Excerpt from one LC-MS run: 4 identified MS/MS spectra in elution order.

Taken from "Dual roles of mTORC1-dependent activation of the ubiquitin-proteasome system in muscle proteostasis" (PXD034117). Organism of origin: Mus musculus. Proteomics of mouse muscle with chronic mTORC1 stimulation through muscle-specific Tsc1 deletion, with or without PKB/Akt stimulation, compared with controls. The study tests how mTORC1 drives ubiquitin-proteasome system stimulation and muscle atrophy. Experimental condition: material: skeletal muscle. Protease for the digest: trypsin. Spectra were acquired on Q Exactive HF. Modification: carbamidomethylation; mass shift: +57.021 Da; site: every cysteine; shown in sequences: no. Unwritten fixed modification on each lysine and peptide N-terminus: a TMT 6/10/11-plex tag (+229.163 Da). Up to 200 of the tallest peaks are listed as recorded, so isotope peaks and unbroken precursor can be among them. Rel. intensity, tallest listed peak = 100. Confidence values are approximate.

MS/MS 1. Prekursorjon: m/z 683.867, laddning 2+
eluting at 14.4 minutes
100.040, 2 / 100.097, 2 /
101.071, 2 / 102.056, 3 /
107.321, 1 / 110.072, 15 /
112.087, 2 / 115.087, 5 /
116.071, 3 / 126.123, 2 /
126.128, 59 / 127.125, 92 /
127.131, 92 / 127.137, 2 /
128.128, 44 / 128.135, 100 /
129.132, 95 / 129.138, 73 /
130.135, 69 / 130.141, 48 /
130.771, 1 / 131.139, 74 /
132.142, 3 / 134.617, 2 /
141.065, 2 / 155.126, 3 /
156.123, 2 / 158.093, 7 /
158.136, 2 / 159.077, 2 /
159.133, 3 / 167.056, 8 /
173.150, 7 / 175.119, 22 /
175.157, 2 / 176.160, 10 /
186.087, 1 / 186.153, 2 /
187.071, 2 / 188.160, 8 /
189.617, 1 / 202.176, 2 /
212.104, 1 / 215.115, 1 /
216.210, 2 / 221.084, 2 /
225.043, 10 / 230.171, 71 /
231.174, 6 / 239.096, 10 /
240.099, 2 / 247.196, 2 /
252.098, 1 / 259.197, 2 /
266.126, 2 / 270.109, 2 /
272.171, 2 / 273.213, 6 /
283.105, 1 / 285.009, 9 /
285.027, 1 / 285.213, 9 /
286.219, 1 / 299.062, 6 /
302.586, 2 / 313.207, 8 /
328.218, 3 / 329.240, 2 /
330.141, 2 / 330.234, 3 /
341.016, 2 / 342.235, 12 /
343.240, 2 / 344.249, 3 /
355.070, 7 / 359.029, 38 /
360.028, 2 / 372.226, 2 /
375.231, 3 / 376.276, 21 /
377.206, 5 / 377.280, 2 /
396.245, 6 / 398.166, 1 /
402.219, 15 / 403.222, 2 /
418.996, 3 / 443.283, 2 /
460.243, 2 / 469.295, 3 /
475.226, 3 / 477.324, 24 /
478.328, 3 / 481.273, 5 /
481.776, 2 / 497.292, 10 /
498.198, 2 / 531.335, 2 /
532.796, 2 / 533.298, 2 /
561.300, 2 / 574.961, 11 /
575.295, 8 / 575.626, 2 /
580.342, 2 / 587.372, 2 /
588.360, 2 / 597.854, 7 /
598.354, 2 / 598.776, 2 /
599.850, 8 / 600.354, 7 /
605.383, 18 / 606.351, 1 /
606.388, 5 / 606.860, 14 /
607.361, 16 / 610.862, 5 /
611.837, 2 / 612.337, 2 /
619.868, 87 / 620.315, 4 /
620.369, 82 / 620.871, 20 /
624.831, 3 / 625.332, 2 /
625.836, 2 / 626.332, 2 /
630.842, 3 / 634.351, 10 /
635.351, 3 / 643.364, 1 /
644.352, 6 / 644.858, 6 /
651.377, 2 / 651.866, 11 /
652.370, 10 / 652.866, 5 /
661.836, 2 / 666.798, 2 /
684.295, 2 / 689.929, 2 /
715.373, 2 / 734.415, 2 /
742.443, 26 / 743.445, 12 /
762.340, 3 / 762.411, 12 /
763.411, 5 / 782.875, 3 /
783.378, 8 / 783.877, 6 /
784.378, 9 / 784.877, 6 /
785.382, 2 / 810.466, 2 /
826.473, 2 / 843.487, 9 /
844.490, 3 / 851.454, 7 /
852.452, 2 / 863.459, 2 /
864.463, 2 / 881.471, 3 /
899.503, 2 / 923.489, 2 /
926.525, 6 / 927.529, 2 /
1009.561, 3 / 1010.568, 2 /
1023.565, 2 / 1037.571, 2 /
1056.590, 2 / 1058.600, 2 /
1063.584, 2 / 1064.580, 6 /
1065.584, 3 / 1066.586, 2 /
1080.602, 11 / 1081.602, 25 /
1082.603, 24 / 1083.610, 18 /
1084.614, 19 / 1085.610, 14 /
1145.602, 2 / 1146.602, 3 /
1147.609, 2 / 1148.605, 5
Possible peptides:
1. M(+15.99)M(+15.99)THQTK 0.99
Molecular formula: C51[13C]8H101N13[15N]2O17S2
Theoretical neutral mass: 1365.7150 Da
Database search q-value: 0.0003
Neutral mass: 1365.719 Da
Residues whose order the peaks leave open: none
Matched peaks:
* 128.135 = reporter
* 129.132 = reporter
* 127.125 = reporter
* 127.131 = reporter
* 131.139 = reporter
* 129.138 = reporter
* 230.171 = cleaved tag
* 130.135 = reporter
* 126.128 = reporter
* 130.141 = reporter
* 128.128 = reporter
* 742.443 = y4
* 477.324 = y2
* 376.276 = y1
* 605.383 = y3
* 110.072 = imm H
* 743.445 = y4 13C
* 651.866 = precursor-CH4SO++
* 652.370 = precursor-CH4SO++ 13C
* 843.487 = y5
* 926.525 = y6-CH4SO
* 231.174 = cleaved tag 13C
* 652.866 = precursor-CH4SO++ 13C2
* 606.388 = y3 13C
* 377.206 = b1
* 844.490 = y5 13C
* 132.142 = reporter 13C
* 478.328 = y2 13C
* 588.360 = y3-NH3
* 927.529 = y6-CH4SO 13C
* 126.123 = reporter
* 377.280 = y1 13C
* 127.137 = reporter
* 587.372 = y3-H2O
* 460.243 = b2-CH4SO
* 101.071 = imm Q

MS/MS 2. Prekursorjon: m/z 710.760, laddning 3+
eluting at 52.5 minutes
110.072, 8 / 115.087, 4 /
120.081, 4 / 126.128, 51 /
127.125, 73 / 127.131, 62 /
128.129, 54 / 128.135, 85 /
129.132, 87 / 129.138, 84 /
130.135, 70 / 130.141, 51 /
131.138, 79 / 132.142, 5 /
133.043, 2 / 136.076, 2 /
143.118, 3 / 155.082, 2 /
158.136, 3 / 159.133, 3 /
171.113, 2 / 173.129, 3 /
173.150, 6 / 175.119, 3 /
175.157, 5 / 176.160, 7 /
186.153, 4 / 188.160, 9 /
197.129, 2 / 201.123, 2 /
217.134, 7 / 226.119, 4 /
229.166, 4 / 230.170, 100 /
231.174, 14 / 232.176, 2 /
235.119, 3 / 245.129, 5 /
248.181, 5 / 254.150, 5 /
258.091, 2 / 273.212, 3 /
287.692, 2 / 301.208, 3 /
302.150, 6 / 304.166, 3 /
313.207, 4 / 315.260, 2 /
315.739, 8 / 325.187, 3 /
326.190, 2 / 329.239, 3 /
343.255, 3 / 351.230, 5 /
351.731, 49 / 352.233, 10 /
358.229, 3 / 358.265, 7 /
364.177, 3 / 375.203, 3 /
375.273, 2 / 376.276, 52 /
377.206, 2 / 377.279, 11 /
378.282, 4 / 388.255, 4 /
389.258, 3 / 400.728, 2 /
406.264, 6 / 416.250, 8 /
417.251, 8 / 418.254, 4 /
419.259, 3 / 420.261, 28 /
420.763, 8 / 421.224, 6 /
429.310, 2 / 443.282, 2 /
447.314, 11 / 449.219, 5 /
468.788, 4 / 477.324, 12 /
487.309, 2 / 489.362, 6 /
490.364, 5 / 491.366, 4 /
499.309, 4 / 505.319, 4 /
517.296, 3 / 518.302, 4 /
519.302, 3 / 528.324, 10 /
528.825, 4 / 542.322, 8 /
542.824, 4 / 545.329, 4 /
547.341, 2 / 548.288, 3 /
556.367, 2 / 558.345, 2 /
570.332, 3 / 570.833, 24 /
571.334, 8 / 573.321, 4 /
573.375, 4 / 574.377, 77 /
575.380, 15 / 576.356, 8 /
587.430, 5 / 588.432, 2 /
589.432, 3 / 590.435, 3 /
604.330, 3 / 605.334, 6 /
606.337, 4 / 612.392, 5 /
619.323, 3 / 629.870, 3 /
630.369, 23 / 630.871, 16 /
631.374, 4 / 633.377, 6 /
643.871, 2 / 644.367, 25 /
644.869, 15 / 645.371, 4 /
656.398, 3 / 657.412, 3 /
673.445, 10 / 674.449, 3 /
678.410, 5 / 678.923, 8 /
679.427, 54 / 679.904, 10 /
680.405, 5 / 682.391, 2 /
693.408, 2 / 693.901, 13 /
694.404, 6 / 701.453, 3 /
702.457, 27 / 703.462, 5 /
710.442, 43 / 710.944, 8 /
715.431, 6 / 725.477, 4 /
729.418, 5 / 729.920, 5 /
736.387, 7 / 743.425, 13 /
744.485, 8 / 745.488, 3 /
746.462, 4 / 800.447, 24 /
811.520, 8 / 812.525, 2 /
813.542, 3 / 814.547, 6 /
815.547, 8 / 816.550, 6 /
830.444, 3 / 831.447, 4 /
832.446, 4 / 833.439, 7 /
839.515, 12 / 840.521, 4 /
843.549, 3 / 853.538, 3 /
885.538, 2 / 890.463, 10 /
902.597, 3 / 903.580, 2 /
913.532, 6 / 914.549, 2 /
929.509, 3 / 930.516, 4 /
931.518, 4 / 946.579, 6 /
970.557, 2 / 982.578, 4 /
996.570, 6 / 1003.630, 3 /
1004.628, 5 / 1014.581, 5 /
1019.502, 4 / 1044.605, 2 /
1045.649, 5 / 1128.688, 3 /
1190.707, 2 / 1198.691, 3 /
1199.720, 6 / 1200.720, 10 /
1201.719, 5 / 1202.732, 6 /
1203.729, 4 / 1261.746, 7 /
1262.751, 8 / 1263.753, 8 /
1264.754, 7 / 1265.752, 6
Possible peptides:
1. KDHPFGFVAVPTK 0.90
Molecular formula: C93[13C]12H163N20[15N]3O23
Theoretical neutral mass: 2129.2606 Da
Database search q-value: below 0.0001
Protein match: SUMO-conjugating enzyme UBC9 (Ube2i, P63280)
Taxon: Mus musculus
Neutral mass: 2129.258 Da
Residues whose order the peaks leave open: none
Matched peaks:
* 230.170 = cleaved tag
* 129.132 = reporter
* 128.135 = reporter
* 129.138 = reporter
* 131.138 = reporter
* 574.377 = y3
* 127.125 = reporter
* 130.135 = reporter
* 127.131 = reporter
* 128.129 = reporter
* 376.276 = y1
* 126.128 = reporter
* 130.141 = reporter
* 351.731 = b2++
* 420.261 = b3++
* 702.457 = b2
* 644.367 = b7++
* 570.833 = b6++
* 575.380 = y3 13C
* 644.869 = b7++ 13C
* 231.174 = cleaved tag 13C
* 693.901 = b8++
* 839.515 = b3
* 477.324 = y2
* 377.279 = y1 13C
* 352.233 = b2++ 13C
* 673.445 = y4
* 417.251 = int(FVAV)
* 744.485 = y5
* 110.072 = imm H
* 571.334 = b6++ 13C
* 811.520 = a3
* 420.763 = b3++ 13C
* 542.322 = b5++
* 358.265 = y1-H2O
* 302.150 = int(PFG)
* 694.404 = b8++ 13C
* 449.219 = int(PFGF)
* 703.462 = b2 13C
* 729.418 = b9++
* 587.430 = b1
* 132.142 = reporter 13C
* 729.920 = b9++ 13C
* 120.081 = imm F
* 542.824 = b5++ 13C
* 418.254 = int(FVAV) 13C
* 378.282 = y1 13C2
* 468.788 = b4++
* 840.521 = b3 13C
* 645.371 = b7++ 13C2
* 674.449 = y4 13C
* 843.549 = y6
* 548.288 = int(PFGFV)
* 619.323 = int(PFGFVA)
* 304.166 = int(GFV)
* 745.488 = y5 13C
* 375.203 = int(GFVA)
* 232.176 = cleaved tag 13C2
* 287.692 = y3++
* 812.525 = a3 13C
* 588.432 = b1 13C
* 556.367 = y3-H2O
Probably mixed in: M(+15.99)VSLLQEK (2+), giving y2 505.319, y3 633.377, y4 746.462, y6 946.579, y7 1045.649

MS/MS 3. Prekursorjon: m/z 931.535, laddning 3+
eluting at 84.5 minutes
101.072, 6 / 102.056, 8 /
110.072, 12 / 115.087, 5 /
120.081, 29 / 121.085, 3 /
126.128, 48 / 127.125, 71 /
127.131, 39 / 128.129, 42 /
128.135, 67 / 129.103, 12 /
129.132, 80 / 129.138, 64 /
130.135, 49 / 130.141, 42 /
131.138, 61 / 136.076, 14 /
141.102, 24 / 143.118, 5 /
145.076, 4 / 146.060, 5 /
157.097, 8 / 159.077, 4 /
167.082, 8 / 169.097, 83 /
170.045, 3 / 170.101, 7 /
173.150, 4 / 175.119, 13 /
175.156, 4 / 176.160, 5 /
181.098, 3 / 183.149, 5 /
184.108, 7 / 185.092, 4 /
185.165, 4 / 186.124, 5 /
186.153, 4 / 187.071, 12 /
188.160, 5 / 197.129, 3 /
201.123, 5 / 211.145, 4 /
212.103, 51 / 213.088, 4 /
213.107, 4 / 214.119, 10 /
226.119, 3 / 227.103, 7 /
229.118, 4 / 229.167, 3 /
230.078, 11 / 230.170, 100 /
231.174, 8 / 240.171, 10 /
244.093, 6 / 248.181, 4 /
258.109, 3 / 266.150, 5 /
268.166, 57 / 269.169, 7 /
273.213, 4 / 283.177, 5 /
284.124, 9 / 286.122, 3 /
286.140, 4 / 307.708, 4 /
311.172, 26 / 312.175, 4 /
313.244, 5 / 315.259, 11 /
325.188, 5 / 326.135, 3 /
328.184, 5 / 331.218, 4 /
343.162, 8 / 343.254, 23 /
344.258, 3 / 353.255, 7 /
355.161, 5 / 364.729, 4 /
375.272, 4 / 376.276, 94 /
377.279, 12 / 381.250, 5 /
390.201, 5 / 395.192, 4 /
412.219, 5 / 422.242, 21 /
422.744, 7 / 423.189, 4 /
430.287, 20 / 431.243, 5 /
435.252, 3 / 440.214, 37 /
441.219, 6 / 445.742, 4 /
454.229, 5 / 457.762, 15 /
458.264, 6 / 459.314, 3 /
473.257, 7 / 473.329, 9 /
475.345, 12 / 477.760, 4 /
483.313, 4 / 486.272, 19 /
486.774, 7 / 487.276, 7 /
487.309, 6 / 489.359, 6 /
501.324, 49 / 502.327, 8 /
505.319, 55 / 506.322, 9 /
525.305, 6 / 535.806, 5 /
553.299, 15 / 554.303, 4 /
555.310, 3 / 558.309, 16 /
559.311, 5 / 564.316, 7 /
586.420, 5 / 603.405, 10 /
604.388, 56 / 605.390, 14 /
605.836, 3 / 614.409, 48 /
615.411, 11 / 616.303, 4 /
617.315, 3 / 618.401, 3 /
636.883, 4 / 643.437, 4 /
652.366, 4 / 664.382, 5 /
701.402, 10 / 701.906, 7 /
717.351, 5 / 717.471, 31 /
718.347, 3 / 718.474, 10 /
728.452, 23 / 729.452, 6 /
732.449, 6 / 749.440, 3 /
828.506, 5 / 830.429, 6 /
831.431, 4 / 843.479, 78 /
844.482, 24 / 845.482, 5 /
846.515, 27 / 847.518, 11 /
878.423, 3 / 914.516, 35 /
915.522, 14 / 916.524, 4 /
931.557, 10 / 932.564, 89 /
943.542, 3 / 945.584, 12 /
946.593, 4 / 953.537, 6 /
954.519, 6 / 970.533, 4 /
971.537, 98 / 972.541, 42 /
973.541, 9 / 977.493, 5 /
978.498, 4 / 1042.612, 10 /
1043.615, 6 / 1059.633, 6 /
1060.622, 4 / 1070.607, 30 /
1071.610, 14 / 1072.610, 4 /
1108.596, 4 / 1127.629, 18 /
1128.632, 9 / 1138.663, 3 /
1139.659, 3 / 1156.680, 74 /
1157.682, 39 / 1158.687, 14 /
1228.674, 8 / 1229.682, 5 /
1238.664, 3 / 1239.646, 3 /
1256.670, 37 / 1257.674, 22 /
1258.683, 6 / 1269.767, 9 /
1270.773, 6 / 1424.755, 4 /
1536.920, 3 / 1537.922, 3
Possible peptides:
1. ISAINDAGVGEPAVIPNVEIVEK 0.99
Molecular formula: C119[13C]8H212N28[15N]2O39
Theoretical neutral mass: 2791.5737 Da
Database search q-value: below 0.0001
Protein match: Titin (Ttn, A2ASS6)
Taxon: Mus musculus
Neutral mass: 2791.583 Da
Residues whose order the peaks leave open: P12-A13
Matched peaks:
* 230.170 = cleaved tag
* 971.537 = b8
* 376.276 = y1
* 169.097 = int(PA)
* 129.132 = reporter
* 843.479 = b6
* 1156.680 = y8
* 127.125 = reporter
* 128.135 = reporter
* 129.138 = reporter
* 131.138 = reporter
* 268.166 = int(PAV)
* 604.388 = y3
* 505.319 = y2
* 212.103 = int(PN)
* 501.324 = b3
* 130.135 = reporter
* 126.128 = reporter
* 614.409 = b4
* 972.541 = b8 13C
* 130.141 = reporter
* 128.129 = reporter
* 1157.682 = y8 13C
* 127.131 = reporter
* 440.214 = int(PNVE)
* 1256.670 = b11
* 914.516 = b7
* 717.471 = y4
* 1070.607 = b9
* 846.515 = y5
* 311.172 = int(PNV)
* 844.482 = b6 13C
* 141.102 = int(PA-CO)
* 343.254 = b1
* 728.452 = b5
* 1257.674 = b11 13C
* 430.287 = b2
* 1127.629 = b10
* 553.299 = int(PNVEI)
* 1071.610 = b9 13C
* 915.522 = b7 13C
* 1158.687 = y8 13C2
* 605.390 = y3 13C
* 187.071 = int(DA)
* 945.584 = y6
* 129.103 = int(GV-CO)
* 377.279 = y1 13C
* 615.411 = b4 13C
* 315.259 = a1
* 847.518 = y5 13C
* 230.078 = int(ND)
* 1042.612 = a9
* 718.474 = y4 13C
* 214.119 = int(NV)
* 284.124 = int(GEP)
* 973.541 = b8 13C2
* 473.329 = a3
* 506.322 = y2 13C
* 1269.767 = y9
* 1128.632 = b10 13C
* 502.327 = b3 13C
* 102.056 = imm E
* 1228.674 = a11
* 231.174 = cleaved tag 13C
* 343.162 = int(IND)
* 157.097 = int(GV)
* 170.101 = int(PA) 13C
* 227.103 = int(EP)
* 184.108 = int(PN-CO)
* 269.169 = int(PAV) 13C
* 1043.615 = a9 13C
* 441.219 = int(PNVE) 13C
* 1270.773 = y9 13C
* 954.519 = b8-NH3
* 244.093 = int(DAG)
* 487.309 = y2-H2O
* 1258.683 = b11 13C2
* 729.452 = b5 13C
* 1059.633 = y7
* 355.161 = int(GEPA)
* 1229.682 = a11 13C
* 186.124 = int(NV-CO)
* 201.123 = int(VE-CO)
* 845.482 = b6 13C2
* 381.250 = int(PAVI)
* 828.506 = y5-H2O
* 325.188 = int(IPN)
* 183.149 = int(IP-CO)
* 483.313 = b3-H2O
* 213.107 = int(PN) 13C
* 652.366 = int(PNVEIV)
* 554.303 = int(PNVEI) 13C
* 312.175 = int(PNV) 13C
* 211.145 = int(IP)
* 286.140 = int(VGE)
* 1072.610 = b9 13C2
* 1424.755 = b13
* 229.118 = int(VE)
* 946.593 = y6 13C
* 916.524 = b7 13C2
* 159.077 = int(SA)
* 1537.922 = y12 13C
* 1239.646 = b11-NH3
* 1536.920 = y12
* 1138.663 = y8-H2O
* 943.542 = a8
* 1238.664 = b11-H2O
* 1139.659 = y8-H2O 13C
* 344.258 = b1 13C

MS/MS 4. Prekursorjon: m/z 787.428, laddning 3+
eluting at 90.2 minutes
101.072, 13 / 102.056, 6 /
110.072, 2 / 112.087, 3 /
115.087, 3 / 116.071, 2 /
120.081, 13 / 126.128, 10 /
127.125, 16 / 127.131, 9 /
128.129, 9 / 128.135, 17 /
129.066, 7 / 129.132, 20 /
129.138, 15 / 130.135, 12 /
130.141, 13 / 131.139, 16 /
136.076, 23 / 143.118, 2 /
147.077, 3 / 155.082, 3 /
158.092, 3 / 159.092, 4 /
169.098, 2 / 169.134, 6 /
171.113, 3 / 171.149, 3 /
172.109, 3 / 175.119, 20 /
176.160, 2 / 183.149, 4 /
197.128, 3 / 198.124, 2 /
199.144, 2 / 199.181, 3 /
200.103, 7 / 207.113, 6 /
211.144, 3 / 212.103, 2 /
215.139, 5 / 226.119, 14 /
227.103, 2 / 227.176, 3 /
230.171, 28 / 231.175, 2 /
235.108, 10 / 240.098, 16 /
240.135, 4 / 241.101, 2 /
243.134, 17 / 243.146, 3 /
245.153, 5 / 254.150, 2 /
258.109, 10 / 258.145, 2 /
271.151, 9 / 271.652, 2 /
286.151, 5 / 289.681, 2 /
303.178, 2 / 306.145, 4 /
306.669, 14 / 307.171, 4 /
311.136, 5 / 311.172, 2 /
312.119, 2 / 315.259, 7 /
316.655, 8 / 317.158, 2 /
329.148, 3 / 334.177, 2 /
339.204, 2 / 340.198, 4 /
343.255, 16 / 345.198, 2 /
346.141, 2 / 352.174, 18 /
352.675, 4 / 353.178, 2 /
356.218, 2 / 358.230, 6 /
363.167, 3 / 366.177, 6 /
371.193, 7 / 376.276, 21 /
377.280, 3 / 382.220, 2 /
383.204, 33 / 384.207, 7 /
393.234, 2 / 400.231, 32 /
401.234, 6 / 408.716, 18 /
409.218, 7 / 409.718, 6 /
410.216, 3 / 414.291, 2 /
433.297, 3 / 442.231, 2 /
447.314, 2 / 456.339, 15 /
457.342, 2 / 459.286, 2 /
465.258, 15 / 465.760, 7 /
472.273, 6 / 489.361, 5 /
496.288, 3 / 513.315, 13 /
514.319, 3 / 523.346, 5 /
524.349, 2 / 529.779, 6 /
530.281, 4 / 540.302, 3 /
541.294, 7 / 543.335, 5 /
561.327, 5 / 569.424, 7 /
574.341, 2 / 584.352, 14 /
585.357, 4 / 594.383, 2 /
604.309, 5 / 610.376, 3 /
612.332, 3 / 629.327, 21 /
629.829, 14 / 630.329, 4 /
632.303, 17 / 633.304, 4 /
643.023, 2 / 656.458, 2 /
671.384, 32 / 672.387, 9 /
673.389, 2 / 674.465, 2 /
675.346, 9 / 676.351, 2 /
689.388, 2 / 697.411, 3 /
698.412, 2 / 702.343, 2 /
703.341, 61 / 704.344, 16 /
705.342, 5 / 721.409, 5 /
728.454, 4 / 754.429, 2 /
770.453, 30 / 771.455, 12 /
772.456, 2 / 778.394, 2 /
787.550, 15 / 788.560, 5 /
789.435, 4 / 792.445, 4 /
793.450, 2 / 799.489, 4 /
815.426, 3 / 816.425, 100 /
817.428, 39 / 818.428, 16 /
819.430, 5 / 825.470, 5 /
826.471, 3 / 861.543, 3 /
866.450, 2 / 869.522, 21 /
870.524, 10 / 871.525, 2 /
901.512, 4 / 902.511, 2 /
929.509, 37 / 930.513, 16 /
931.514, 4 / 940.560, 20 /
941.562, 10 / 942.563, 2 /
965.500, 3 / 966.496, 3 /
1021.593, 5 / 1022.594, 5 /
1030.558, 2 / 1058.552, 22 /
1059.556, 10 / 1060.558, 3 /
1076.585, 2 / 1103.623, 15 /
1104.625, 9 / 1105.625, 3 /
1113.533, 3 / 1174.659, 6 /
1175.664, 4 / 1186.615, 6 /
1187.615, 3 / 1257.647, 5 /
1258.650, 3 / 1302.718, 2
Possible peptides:
1. QNCALLEQAYAVVSALPQR 0.99
Molecular formula: C100[13C]4H171N28[15N]O31S
Theoretical neutral mass: 2359.2521 Da
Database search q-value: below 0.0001
Protein match: Obscurin (Obscn, A2AAJ9)
Taxon: Mus musculus
Neutral mass: 2359.262 Da
Residues whose order the peaks leave open: none
Matched peaks:
* 816.425 = b5
* 703.341 = b4
* 817.428 = b5 13C
* 929.509 = b6
* 383.204 = y3-NH3
* 671.384 = y6
* 400.231 = y3
* 770.453 = y7
* 230.171 = cleaved tag
* 136.076 = imm Y
* 1058.552 = b7
* 869.522 = y8
* 175.119 = y1
* 940.560 = y9
* 129.132 = reporter
* 128.135 = reporter
* 243.134 = int(LE)
* 632.303 = b3
* 127.125 = reporter
* 704.344 = b4 13C
* 930.513 = b6 13C
* 131.139 = reporter
* 240.098 = int(EQ-H2O)
* 129.138 = reporter
* 1103.623 = y10
* 226.119 = int(PQ)
* 584.352 = y5
* 513.315 = y4
* 101.072 = imm Q
* 130.141 = reporter
* 130.135 = reporter
* 771.455 = y7 13C
* 941.562 = y9 13C
* 1059.556 = b7 13C
* 235.108 = int(AY)
* 870.524 = y8 13C
* 258.109 = int(EQ)
* 126.128 = reporter
* 128.129 = reporter
* 672.387 = y6 13C
* 1104.625 = y10 13C
* 675.346 = a4
* 127.131 = reporter
* 371.193 = int(LEQ)
* 200.103 = int(QA)
* 384.207 = y3-NH3 13C
* 472.273 = b2
* 1174.659 = y11
* 207.113 = int(AY-CO)
* 358.230 = b1
* 102.056 = imm E
* 1186.615 = b8
* 401.234 = y3 13C
* 1257.647 = b9
* 215.139 = int(LE-CO)
* 286.151 = y2-NH3
* 604.309 = a3
* 705.342 = b4 13C2
* 311.136 = int(EQA-H2O)
* 931.514 = b6 13C2
* 183.149 = int(LP-CO)
* 1175.664 = y11 13C
* 901.512 = a6
* 306.145 = int(AYA)
* 633.304 = b3 13C
* 585.357 = y5 13C
* 240.135 = int(VSA-H2O)
* 172.109 = int(QA-CO)
* 514.319 = y4 13C
* 199.181 = int(LL-CO)
* 227.176 = int(LL)
* 211.144 = int(LP)
* 329.148 = int(EQA)
* 496.288 = y4-NH3
* 171.149 = int(VV-CO)
* 1105.625 = y10 13C2
* 158.092 = y1-NH3
* 1258.650 = b9 13C
* 171.113 = int(AV)
* 1060.558 = b7 13C2
* 363.167 = int(QAY)
* 1187.615 = b8 13C
* 112.087 = imm R-NH3
* 143.118 = int(AV-CO)
* 199.144 = int(VV)
* 1302.718 = y12
* 339.204 = int(LPQ)
* 902.511 = a6 13C
* 442.231 = int(LEQA)
* 871.525 = y8 13C2
* 356.218 = int(LLE)
* 198.124 = int(PQ-CO)
* 258.145 = int(VSA)
* 772.456 = y7 13C2
* 334.177 = int(YAV)
* 241.101 = int(EQ-H2O) 13C
* 1030.558 = a7
* 676.351 = a4 13C
* 942.563 = y9 13C2
* 673.389 = y6 13C2
* 231.175 = cleaved tag 13C
* 303.178 = y2
* 382.220 = y3-H2O
Probably mixed in: LAM(+15.99)QEFM(+15.99)ILPVGASSFK (3+), giving y1 376.276, b2 414.291, y2 523.346, b3 561.327, y3 610.376, b4 689.388, y4 697.411, b5 818.428, y6 825.470, b6 965.500, y8 1021.593